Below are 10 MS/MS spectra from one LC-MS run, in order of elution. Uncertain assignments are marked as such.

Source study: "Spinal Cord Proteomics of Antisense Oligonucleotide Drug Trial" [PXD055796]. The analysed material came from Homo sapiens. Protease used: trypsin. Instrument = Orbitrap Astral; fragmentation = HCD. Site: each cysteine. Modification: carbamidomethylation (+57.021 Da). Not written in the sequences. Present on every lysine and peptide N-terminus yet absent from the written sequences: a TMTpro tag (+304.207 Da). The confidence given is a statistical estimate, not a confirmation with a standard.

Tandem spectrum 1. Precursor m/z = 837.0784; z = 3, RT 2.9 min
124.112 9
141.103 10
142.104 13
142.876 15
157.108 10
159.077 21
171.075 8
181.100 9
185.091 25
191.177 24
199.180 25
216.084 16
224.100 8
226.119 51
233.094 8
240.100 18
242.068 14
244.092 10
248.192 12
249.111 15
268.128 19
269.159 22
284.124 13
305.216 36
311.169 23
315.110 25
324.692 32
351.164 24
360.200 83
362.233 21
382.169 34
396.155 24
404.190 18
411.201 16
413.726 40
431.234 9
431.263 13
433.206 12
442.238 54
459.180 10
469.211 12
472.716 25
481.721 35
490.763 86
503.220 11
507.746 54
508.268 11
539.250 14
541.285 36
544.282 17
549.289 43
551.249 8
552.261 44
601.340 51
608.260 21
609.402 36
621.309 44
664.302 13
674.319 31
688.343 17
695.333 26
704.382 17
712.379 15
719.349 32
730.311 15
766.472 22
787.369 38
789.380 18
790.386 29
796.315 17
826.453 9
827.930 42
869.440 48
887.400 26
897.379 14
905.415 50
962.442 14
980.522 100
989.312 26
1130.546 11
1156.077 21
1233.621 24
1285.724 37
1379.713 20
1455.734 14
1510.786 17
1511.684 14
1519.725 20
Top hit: GEPGDDGPSGAEGPPGPQGLAGQR at M+2
Reliability: 0.55
Peak identities:
ion	m/z
y1-H2O+	157.11
EPG internal	284.12
y3+	360.20
b1+	362.23
y8++	413.73
y4+	431.23
y9++	442.24
y10++	490.76
y6+	601.34
y7-NH3+	712.38
y8+	826.45
y10+	980.52

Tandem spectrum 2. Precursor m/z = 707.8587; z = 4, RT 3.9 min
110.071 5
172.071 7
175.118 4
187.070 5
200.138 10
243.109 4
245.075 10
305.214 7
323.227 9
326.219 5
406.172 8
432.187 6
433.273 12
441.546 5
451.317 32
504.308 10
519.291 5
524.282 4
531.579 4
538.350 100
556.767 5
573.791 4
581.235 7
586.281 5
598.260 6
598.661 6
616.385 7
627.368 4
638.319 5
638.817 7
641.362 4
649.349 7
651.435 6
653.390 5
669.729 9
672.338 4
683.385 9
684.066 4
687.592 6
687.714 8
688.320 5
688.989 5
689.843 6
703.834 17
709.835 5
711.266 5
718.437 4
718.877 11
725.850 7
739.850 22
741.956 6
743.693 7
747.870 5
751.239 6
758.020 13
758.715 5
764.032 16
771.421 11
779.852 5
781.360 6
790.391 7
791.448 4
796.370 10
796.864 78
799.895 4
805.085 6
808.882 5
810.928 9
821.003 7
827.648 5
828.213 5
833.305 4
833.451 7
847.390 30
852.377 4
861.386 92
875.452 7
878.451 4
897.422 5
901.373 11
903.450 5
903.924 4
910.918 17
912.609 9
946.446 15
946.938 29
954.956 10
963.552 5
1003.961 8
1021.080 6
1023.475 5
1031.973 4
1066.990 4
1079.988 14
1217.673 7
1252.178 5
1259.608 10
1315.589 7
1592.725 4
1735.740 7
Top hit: QAQQDRDEMADEVANGNLSK at M+1
Reliability: 0.98
Peak identities:
ion	m/z
NG internal	172.07
AD internal	187.07
ANG internal	243.11
DE internal	245.08
cleaved tag	305.21
y3++	326.22
b1+	433.27
y1+	451.32
b2+	504.31
y2+	538.35
b7++	573.79
b8++	638.32
b8++ M+1	638.82
y3+	651.44
b9++	703.83
b11++	796.86
b12-H2O++	852.38
b12++	861.39
b5+	875.45
b13++	910.92
b14++	946.45
b16++	1031.97
b17-H2O++	1079.99
y9-H2O+	1217.67
b11+	1592.73

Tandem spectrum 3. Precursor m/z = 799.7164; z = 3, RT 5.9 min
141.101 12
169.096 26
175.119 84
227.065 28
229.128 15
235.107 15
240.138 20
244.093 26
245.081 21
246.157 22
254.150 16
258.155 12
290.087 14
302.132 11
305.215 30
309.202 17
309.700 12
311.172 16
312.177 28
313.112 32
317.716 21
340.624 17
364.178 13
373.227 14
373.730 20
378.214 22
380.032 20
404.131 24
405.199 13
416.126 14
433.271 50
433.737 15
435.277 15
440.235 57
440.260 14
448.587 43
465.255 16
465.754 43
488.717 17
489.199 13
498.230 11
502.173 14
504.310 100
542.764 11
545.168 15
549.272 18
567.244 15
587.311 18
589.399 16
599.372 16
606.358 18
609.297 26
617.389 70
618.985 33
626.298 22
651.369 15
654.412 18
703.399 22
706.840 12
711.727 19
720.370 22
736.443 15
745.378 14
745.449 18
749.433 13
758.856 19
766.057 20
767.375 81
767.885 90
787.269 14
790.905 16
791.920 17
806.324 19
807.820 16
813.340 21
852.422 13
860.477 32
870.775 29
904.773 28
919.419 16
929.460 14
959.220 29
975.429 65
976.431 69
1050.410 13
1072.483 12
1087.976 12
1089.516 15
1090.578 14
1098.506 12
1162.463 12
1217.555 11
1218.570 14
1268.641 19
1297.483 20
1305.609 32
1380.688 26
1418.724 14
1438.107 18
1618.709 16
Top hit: QALQDCASELGSFEDQHR at M+2
Reliability: 0.99
Peak identities:
ion	m/z
y1+	175.12
cleaved tag	305.22
y2+	312.18
b1+	433.27
y3+	440.24
b2+	504.31
a3+	589.40
b3-H2O+	599.37
b3+	617.39
b4+	745.45
b5+	860.48
y8+	975.43
y8+ M+1	976.43
y10+	1217.56

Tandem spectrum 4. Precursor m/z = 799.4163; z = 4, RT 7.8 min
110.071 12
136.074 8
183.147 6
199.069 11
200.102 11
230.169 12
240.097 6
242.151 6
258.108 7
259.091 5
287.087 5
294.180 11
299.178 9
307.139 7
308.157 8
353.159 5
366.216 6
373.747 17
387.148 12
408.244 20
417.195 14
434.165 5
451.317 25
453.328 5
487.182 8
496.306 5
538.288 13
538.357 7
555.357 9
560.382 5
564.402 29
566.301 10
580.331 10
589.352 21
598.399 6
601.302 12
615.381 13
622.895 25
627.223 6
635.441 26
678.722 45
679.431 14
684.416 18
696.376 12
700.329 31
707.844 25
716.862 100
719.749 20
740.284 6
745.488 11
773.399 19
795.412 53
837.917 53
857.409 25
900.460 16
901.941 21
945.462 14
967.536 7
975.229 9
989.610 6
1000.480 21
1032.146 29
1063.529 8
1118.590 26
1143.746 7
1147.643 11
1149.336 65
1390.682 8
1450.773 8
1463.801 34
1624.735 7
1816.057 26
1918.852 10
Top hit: RVPGQGSSEDDLQEEEQIEQAIK at M+1
Reliability: 0.90
Peak identities:
ion	m/z
y4-NH3++	373.75
QEE internal	387.15
y1+	451.32
b2+	560.38
y2+	564.40
y3+	635.44
y9++	696.38
b11-H2O++	707.84
b11++	716.86
y4-H2O+	745.49
b12++	773.40
b14++	901.94

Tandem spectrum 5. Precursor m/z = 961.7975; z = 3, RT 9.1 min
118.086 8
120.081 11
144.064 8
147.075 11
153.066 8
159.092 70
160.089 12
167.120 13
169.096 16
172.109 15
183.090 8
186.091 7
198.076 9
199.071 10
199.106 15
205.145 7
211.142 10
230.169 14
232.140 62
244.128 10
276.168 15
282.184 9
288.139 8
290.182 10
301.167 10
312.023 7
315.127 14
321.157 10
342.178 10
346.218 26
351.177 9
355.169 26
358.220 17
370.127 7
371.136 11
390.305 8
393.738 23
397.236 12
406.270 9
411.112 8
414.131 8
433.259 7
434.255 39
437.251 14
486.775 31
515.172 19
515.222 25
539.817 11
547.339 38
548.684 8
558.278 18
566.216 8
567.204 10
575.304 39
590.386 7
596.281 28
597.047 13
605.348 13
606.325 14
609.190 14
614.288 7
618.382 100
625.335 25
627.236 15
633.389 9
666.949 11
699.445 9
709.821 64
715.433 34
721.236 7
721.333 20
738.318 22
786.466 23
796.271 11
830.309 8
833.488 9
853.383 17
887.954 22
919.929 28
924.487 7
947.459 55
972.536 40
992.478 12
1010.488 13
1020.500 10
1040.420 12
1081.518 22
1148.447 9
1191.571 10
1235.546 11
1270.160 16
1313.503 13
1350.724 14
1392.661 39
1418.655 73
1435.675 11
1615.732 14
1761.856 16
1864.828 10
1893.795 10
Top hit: ELAPAWEDTSPEQDN[Deamidated]RYWRGR at M+2
Reliability: 0.30
Close rivals: ELAPAWEDTSPEQ[Deamidated]DNRYWRGR at M+2, probability 0.20
Peak identities for the leading candidate:
ion	m/z
W immonium	159.09
y2+	232.14
b1+	434.26
QDN[Deamidated]R internal	515.22
b2+	547.34
a3+	590.39
b3+	618.38
b4+	715.43
b5+	786.47
b6+	972.54

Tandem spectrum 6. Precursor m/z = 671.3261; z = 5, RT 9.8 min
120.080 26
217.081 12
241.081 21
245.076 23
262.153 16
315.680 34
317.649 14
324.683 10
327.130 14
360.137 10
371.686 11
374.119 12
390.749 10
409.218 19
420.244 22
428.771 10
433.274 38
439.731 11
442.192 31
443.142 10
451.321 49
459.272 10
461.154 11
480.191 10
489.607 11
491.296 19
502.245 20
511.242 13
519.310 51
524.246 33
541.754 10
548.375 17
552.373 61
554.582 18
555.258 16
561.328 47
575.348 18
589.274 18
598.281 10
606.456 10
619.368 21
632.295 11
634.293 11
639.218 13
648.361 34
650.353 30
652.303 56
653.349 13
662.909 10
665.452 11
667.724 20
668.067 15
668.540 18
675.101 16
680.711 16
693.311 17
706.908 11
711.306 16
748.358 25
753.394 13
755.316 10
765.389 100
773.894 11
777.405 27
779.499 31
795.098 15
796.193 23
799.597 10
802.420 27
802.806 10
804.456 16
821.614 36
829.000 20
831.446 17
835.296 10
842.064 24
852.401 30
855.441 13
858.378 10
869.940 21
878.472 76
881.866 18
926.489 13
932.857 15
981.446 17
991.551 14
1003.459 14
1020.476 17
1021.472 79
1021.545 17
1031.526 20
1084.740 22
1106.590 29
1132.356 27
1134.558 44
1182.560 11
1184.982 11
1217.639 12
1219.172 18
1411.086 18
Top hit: DVMSDETNNEETESPSQEFVNITK at M+1
Reliability: 0.90
Peak identities:
ion	m/z
F immonium	120.08
b1+	420.24
y1+	451.32
b2+	519.31
y2+	552.37
b3+	650.35
y3+	665.45
parent-NH3^5	667.72
y4+	779.50
b5+	852.40
b6+	981.45

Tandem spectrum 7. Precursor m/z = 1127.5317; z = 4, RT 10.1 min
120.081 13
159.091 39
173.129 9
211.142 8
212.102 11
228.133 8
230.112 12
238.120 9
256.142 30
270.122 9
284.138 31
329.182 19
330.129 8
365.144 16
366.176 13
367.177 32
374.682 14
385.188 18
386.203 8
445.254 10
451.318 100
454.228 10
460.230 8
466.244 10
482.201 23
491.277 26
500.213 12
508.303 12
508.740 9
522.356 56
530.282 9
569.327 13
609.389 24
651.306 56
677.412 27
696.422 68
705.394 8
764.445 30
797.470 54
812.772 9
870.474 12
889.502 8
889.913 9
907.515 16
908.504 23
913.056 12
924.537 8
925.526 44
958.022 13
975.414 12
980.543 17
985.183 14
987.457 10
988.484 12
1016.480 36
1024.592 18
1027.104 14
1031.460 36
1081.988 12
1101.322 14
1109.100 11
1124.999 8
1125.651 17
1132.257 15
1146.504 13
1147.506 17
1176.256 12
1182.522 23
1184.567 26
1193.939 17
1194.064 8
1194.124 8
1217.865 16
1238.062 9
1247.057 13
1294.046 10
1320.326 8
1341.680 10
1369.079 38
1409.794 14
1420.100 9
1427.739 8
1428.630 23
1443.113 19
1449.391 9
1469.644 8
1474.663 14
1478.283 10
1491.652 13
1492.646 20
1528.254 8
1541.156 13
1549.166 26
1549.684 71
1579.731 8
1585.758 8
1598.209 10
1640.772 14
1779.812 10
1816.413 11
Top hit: ADCPPGNPAPTSN[Deamidated]HGPDATEAEEDFVDPWTVQTSSAK at M+2
Reliability: 0.90
Peak identities:
ion	m/z
F immonium	120.08
W immonium	159.09
NP internal	212.10
VQ internal	228.13
QT internal	230.11
PW-CO internal	256.14
PW internal	284.14
TVQ internal	329.18
EAE internal	330.13
PPGN internal	366.18
PWT-H2O internal	367.18
PWT internal	385.19
y1+	451.32
PAPTS internal	454.23
b2+	491.28
DPWT internal	500.21
y2+	522.36
y3+	609.39
b3+	651.31
y4+	696.42
y5+	797.47
b15++	889.91
y6-H2O+	907.52
y6-NH3+	908.50
y6+	925.53
a7+	988.48
b7+	1016.48
y7+	1024.59
b18++	1031.46
b19++	1081.99
y8+	1125.65
b20++	1146.50
b9+	1184.57
b26++	1491.65
b27++	1549.17

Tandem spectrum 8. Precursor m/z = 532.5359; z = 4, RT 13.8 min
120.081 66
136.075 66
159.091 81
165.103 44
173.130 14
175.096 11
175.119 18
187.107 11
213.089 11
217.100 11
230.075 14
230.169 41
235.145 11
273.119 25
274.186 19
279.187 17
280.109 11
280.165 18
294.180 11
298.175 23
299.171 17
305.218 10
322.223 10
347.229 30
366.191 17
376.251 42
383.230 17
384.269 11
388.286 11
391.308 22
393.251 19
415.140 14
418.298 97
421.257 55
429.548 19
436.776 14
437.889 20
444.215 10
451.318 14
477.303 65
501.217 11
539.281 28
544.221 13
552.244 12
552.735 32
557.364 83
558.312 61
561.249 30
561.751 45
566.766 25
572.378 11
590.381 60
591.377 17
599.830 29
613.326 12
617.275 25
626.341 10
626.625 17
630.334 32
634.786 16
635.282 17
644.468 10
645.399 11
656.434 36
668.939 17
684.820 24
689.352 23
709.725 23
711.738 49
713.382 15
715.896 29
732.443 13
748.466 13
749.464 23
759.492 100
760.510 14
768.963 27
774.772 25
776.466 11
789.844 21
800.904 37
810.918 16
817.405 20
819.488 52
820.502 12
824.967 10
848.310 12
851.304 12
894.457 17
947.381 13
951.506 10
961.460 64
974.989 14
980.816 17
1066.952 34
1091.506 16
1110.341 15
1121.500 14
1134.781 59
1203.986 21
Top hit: LILDVFCGSQMHFVR at M+1
Reliability: 0.99
Peak identities:
ion	m/z
F immonium	120.08
y1+	175.12
GSQ internal	273.12
y2+	274.19
b1+	418.30
y3+	421.26
y7-NH3++	444.22
y9-H2O++	552.24
y9-NH3++	552.74
y4+	558.31
y9++	561.25
y9++ M+1	561.75
y10++	634.79
b3+	644.47
y5+	689.35
b4+	759.49
y6+	817.41
y8+	961.46
y9+	1121.50

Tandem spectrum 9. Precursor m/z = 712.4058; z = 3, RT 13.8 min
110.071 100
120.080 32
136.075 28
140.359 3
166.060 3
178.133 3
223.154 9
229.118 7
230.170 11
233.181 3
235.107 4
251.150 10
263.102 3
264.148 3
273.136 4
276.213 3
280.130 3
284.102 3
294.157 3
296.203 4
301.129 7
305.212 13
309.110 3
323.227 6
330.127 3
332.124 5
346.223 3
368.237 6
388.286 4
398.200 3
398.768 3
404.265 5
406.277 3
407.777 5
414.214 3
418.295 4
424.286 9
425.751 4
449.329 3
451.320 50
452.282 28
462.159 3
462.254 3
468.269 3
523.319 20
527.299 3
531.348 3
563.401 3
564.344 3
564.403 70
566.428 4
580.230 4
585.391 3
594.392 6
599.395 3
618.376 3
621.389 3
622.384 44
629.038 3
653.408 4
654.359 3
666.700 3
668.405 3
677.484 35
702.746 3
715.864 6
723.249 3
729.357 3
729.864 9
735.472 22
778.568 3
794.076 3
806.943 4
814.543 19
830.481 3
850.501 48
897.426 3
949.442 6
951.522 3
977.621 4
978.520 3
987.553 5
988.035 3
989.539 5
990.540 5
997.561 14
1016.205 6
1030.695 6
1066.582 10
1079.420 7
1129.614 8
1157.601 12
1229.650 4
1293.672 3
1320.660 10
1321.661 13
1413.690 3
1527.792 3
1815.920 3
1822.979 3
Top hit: FAVLDFCYHLLK at M+1
Reliability: 0.99
Peak identities:
ion	m/z
H immonium	110.07
F immonium	120.08
Y immonium	136.08
HL-CO internal	223.15
LD internal	229.12
DF-CO internal	235.11
HL internal	251.15
DF internal	263.10
YH-CO internal	273.14
YH internal	301.13
cleaved tag	305.21
y4++	407.78
YHL internal	414.21
a1+	424.29
y1+	451.32
b1+	452.28
b2+	523.32
YHLL internal	527.30
y2+	564.40
a3+	594.39
b3+	622.38
y3+	677.48
b9++	729.36
b9++ M+1	729.86
b4+	735.47
y4+	814.54
b5+	850.50
y5+	977.62
b6+	997.56
b7+	1157.60
b8+	1320.66
b8+ M+1	1321.66

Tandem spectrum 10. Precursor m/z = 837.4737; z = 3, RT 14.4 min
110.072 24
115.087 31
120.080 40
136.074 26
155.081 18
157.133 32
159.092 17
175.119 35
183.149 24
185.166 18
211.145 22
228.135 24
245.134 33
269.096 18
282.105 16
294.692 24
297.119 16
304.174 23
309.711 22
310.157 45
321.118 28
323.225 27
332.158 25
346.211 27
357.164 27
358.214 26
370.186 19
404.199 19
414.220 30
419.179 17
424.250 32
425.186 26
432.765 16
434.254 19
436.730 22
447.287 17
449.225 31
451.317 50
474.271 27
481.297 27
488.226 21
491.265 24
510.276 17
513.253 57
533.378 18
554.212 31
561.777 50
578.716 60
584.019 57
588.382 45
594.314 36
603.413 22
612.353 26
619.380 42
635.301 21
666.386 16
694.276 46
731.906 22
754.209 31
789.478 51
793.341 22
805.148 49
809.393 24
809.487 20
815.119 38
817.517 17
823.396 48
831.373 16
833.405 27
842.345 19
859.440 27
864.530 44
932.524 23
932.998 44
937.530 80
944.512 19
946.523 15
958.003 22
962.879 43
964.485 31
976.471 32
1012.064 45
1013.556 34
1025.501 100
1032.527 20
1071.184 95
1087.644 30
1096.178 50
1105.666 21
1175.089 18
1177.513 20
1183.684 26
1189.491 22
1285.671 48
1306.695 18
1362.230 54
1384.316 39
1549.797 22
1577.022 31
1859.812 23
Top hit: FLCGDAGPLAVAAVLYHK
Reliability: 0.70
Peak identities:
ion	m/z
H immonium	110.07
F immonium	120.08
Y immonium	136.07
y2++	294.69
y4-NH3++	424.25
y4++	432.77
y1+	451.32
y2+	588.38
y4+	864.53
b7+	1025.50
y7+	1105.67